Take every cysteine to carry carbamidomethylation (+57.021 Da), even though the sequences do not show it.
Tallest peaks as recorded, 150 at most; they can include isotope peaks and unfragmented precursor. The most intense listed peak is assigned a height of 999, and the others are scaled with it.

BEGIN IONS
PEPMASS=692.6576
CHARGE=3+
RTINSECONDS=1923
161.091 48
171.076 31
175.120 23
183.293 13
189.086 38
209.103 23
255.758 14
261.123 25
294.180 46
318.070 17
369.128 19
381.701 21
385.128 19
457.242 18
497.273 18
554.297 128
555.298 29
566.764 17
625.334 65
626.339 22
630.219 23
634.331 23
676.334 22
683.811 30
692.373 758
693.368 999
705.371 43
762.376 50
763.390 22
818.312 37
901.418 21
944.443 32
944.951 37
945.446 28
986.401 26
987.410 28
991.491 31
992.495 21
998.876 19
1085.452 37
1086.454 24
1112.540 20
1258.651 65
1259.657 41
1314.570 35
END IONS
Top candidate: STSSSCHAPAVTQHAPYFK (0.99)
Modified residues: only the fixed ones
Formula: C90H134N26O29S
Calculated mass: 2074.9531 Da
Mass error: -1.0 ppm
Matched intensity: 32%
Cleavages seen: 9 of 18
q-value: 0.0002
From protein: Thioredoxin-dependent peroxide reductase, mitochondrial (PRDX3, P30048)
Protein positions: 55-73
Specificity: one end was not made by the enzyme
Peak assignments:
| m/z | ion |
|---|---|
| 161.091 | a2 |
| 171.076 | b2-H2O |
| 189.086 | b2 |
| 209.103 | int HA |
| 261.123 | int PY |
| 294.180 | y2 |
| 381.701 | y6++ |
| 385.128 | int SCH |
| 457.242 | y3 |
| 497.273 | int PAVTQ |
| 554.297 | y4 |
| 555.298 | y4 13C |
| 625.334 | y5 |
| 626.339 | y5 13C |
| 634.331 | int PAVTQH |
| 818.312 | b8 |
| 944.443 | y17++ |
| 944.951 | y17++ 13C |
| 945.446 | y17++ 13C2 |
| 986.401 | b10 |
| 987.410 | b10 13C |
| 991.491 | y8 |
| 992.495 | y8 13C |
| 1085.452 | b11 |
| 1086.454 | b11 13C |
| 1258.651 | y11 |
| 1259.657 | y11 13C |
| 1314.570 | b13 |

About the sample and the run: The sample analysed here came from Homo sapiens. Sample details: material: retinal pigment epithelium, organelle-enriched fraction; clinical group: no AMD (Minnesota Grading System stage 1). The proteins underwent trypsin digestion. Instrument: Orbitrap Fusion Lumos.